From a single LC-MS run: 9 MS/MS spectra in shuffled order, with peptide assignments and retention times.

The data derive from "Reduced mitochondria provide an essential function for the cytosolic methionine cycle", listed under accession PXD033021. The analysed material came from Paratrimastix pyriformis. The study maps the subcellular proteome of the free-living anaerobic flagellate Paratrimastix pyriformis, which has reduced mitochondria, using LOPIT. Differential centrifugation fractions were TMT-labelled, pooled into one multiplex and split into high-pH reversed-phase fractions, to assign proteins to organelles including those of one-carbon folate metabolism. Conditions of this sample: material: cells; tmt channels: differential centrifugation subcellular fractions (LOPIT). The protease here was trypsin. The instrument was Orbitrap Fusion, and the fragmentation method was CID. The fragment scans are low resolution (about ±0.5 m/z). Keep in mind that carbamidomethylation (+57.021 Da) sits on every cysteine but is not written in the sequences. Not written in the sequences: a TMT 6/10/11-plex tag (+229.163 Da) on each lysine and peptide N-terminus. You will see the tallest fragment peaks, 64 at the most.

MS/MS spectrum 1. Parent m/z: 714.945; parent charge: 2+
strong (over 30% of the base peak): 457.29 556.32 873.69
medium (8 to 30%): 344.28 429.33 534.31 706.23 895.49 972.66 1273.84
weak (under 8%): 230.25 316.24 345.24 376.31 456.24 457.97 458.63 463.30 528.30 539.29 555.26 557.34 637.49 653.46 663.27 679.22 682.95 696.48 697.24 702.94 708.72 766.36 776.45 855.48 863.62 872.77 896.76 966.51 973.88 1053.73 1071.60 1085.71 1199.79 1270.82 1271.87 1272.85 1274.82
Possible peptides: {"NIVPLEASK": "99%"}
Marked peaks: y6 (873.69), b3 (556.32), b2 (457.29), y7 (972.66), precursor-H2O++ (706.23), b1 (344.28), y3 (534.31), a2 (429.33), b6 (895.49), y8 (1085.71), a3 (528.30), y4 (663.27), y2 (463.30), y1 (376.31), b3 13C (557.34), b5 (766.36), a1 (316.24), b8 (1053.73), y6-H2O (855.48), y5 (776.45), b4 (653.46), b3-NH3 (539.29)
Elution time: 93.3 minutes

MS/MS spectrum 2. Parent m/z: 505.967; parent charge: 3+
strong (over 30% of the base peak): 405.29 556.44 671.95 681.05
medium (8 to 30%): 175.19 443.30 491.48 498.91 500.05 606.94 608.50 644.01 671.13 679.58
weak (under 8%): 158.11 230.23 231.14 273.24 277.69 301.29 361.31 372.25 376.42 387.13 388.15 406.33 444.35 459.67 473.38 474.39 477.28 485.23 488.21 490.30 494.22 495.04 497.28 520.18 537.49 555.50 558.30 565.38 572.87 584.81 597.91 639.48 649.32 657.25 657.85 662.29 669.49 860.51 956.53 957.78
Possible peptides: {"AAAPVKDTER": "99%"}
Marked peaks: b7++ (556.44), y3 (405.29), b6++ (498.91), b3 (443.30), y1 (175.19), b8++ (606.94), y9++ (608.50), y7++ (537.49), y3 13C (406.33), b2 (372.25), b1 (301.29), y8++ (572.87), y4 (520.18), b3 13C (444.35), b5 (639.48)
Elution time: 44.8 minutes

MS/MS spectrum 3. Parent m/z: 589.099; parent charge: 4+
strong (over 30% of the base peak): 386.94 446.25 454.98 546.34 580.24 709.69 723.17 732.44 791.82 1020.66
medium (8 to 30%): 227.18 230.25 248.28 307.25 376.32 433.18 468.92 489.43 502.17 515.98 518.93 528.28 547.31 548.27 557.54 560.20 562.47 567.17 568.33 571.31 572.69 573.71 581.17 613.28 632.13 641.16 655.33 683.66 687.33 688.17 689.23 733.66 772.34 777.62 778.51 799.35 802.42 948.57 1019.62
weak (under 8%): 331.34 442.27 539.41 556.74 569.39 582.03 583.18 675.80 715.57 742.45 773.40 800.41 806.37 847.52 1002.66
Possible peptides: {"LASLQGHPVLQAHPELGK": "99%"}
Marked peaks: y11++ (709.69), b13++ (791.82), y5++ (386.94), y3 (546.34), b12++ (723.17), b7++ (468.92), y1 (376.32), y5 (772.34), y2 (433.18), b6 (799.35), y3-H2O (528.28), b11++ (687.33), y3 13C (547.31), y5 13C (773.40), y13++ (806.37), b5 (742.45), b6 13C (800.41)
Elution time: 88.6 minutes

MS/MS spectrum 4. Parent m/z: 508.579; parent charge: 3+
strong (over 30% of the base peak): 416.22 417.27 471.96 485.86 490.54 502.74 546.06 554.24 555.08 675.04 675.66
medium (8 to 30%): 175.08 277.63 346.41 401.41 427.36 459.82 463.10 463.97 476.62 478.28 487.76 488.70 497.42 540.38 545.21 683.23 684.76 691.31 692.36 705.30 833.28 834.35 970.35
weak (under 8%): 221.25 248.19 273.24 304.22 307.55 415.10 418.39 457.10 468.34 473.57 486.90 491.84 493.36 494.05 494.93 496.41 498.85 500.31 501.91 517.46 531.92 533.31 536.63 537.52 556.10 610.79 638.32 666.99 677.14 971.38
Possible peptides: {"ADECQHHLER": "99%"}
Marked peaks: y4 (554.24), precursor-H2O+++ (502.74), b2 (416.22), b9++ (675.66), y7++ (490.54), b6++ (485.86), b3 (545.21), y5 (691.31), b5 (833.28), y5++ (346.41), y4++ (277.63), b6 (970.35), b4 (705.30), b5 13C (834.35), y1 (175.08), y5 13C (692.36), b6-H2O++ (476.62), b8++ (610.79), b6 13C (971.38), y2 (304.22)
Elution time: 27.8 minutes

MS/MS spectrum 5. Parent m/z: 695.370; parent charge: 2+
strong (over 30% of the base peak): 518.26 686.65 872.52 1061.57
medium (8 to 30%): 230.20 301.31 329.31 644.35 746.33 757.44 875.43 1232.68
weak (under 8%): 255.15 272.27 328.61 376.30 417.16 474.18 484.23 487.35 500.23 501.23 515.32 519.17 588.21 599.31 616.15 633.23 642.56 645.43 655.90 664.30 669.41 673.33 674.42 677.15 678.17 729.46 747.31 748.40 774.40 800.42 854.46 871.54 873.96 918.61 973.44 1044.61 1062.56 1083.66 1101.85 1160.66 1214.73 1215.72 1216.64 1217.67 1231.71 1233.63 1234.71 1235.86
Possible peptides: {"VWEIDTQNR": "99%"}
Marked peaks: y4 (518.26), b5 (872.52), y8 (1061.57), precursor-H2O++ (686.65), b3 (644.35), b1 (329.31), y6 (746.33), b4 (757.44), y7 (875.43), a1 (301.31), b2 (515.32), y4 13C (519.17), b8 (1215.72), y5 (633.23), y8 13C (1062.56), y4-NH3 (501.23), b6 (973.44), a2 (487.35), y2-NH3 (272.27), b3 13C (645.43), b8 13C (1216.64), y6 13C (747.31)
Elution time: 88.9 minutes

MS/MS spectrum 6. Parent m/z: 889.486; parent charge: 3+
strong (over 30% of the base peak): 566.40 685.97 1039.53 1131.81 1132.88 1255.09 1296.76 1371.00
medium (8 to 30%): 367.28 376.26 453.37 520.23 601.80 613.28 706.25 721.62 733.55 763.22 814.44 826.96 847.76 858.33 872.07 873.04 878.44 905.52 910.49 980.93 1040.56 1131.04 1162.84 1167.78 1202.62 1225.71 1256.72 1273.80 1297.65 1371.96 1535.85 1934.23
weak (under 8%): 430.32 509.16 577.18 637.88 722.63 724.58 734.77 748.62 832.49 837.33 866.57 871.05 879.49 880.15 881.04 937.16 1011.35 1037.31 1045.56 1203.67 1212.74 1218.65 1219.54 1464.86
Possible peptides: {"LSFEGFEWAPAAPEGDKK": "99%"}
Marked peaks: y6 (1131.81), y9++ (685.97), b9 (1296.76), b7 (1039.53), y6++ (566.40), y9 (1371.00), y6 13C (1132.88), b8 (1225.71), b7 13C (1040.56), y10++ (721.62), y2++ (367.28), b9 13C (1297.65), y17++ (1162.84), b6 (910.49), y7++ (601.80), b5 (763.22), y11++ (814.44), b12 (1535.85), y7 (1202.62), y8-NH3 (1256.72), y4 (905.52), y2 (733.55), y14++ (980.93), y9 13C (1371.96), b8++ (613.28), b4 (706.25), y4++ (453.37), y8 (1273.80), y1 (376.26), b2 (430.32), y7 13C (1203.67), b3 (577.18), y15++ (1045.56), b11 (1464.86)
Elution time: 127.9 minutes

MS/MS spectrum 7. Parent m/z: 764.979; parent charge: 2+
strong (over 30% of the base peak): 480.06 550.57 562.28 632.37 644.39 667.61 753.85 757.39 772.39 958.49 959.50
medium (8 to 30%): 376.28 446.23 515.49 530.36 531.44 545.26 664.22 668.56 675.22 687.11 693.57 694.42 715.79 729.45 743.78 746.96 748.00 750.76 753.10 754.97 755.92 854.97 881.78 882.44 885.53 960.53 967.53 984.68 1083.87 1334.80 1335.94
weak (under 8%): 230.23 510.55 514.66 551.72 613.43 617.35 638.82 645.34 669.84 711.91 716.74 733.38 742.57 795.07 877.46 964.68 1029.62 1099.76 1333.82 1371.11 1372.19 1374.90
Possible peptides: {"SEVVLPIWK": "99%"}
Marked peaks: b4 (644.39), y4 (772.39), b5 (757.39), y2 (562.28), b3 (545.26), y5 (885.53), y1 (376.28), b2 (446.23), y6 (984.68), b7 (967.53), a5 (729.45), b4 13C (645.34)
Elution time: 128.1 minutes

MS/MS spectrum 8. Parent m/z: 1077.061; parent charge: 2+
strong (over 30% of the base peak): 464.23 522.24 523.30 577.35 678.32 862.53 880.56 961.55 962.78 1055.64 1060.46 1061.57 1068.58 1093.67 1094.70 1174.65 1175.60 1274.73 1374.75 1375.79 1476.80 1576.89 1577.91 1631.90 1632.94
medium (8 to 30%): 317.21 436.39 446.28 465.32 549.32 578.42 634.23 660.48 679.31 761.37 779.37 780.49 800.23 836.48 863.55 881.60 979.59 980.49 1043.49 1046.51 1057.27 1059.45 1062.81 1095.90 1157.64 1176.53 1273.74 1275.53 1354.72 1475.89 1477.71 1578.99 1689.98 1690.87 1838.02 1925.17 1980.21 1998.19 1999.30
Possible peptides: {"SFITTTVNPYYDSFIR": "99%"}
Marked peaks: y4 (522.24), y8 (1060.46), y8 13C (1061.57), b7-H2O (961.55), b3 (577.35), b8 (1093.67), y13 (1576.89), y9 (1174.65), y4 13C (523.30), b2 (464.23), y11 (1374.75), b12 (1631.90), b4 (678.32), b6 (880.56), b6-H2O (862.53), b7 (979.59), y10 (1273.74), y12 (1475.89), b5 (779.37), a2 (436.39), a13 (1690.87), b6-H2O 13C (863.55), b7 13C (980.49), b4 13C (679.31), b5-H2O (761.37), b3 13C (578.42), b6 13C (881.60), a14 (1838.02), b1 (317.21), a3 (549.32), b5 13C (780.49), y14 (1689.98), y9-NH3 (1157.64), y14-H2O++ (836.48), b2 13C (465.32), b2-H2O (446.28), b4-H2O (660.48), y8-NH3 (1043.49), y6 (800.23)
Elution time: 136.8 minutes

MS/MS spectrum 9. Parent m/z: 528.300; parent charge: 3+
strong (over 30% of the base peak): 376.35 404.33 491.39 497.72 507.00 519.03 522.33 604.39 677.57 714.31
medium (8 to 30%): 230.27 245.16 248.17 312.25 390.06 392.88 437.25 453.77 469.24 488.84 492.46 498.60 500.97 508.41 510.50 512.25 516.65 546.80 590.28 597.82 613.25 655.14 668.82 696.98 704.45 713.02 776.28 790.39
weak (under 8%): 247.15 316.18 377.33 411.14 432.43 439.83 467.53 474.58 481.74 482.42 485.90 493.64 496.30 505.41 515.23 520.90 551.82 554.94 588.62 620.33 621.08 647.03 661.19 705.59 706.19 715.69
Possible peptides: {"ERYEVSVDK": "99%"}
Marked peaks: b6++ (497.72), b8++ (604.39), b4++ (404.33), precursor-H2O+++ (522.33), y2 (491.39), y1 (376.35), y4 (677.57), y8++ (613.25), y3 (590.28), b7++ (546.80), b2 (515.23), y1 13C (377.33)
Elution time: 60.6 minutes